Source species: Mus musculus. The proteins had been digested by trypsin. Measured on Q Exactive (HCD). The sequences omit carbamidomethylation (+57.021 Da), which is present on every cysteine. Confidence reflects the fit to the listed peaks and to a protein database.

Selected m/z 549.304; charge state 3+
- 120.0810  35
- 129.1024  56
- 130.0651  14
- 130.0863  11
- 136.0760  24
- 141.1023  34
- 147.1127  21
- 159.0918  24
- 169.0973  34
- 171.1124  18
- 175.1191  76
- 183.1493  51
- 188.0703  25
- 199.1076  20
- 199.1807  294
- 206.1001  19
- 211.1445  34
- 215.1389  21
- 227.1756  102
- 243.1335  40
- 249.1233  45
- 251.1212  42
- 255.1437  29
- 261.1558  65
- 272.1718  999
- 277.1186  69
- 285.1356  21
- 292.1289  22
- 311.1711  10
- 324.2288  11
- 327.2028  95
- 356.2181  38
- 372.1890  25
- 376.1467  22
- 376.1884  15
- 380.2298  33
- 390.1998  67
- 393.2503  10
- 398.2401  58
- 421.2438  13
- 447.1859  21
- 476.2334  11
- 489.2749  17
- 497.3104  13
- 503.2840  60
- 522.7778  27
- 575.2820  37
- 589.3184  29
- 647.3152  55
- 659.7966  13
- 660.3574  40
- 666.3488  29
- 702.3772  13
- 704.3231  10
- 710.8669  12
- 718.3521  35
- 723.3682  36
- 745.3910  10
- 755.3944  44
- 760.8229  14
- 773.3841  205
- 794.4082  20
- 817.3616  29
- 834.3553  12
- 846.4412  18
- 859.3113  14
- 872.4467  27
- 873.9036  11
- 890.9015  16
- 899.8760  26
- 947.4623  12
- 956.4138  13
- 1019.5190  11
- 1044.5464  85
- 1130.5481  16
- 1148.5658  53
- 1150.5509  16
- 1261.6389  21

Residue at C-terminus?
It is arginine (R).

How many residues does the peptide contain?
It has 14 residues.

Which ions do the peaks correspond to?
imm(F) 120.0810, imm(Y) 136.0760, int. AP-CO 141.1023, int. AP 169.0973, int. PT-CO 171.1124, y1 175.1191, int. PT 199.1076, a2 199.1807, int. IE-CO 215.1389, b2 227.1756, int. IE 243.1335, int. EF-CO 249.1233, y2-NH3 255.1437, y2 272.1718, int. EF 277.1186, int. PTK 327.2028, b3 356.2181, int. IEF-H2O 372.1890, int. EFV 376.1884, int. IEF 390.1998, int. PTKA 398.2401, int. APYD 447.1859, b4 503.2840, y9²⁺ 522.7778, y5 647.3152, y6 718.3521, y7 846.4412, y9 1044.5464

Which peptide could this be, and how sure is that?
IIEFVPTKAPYDPR (confident, 99%)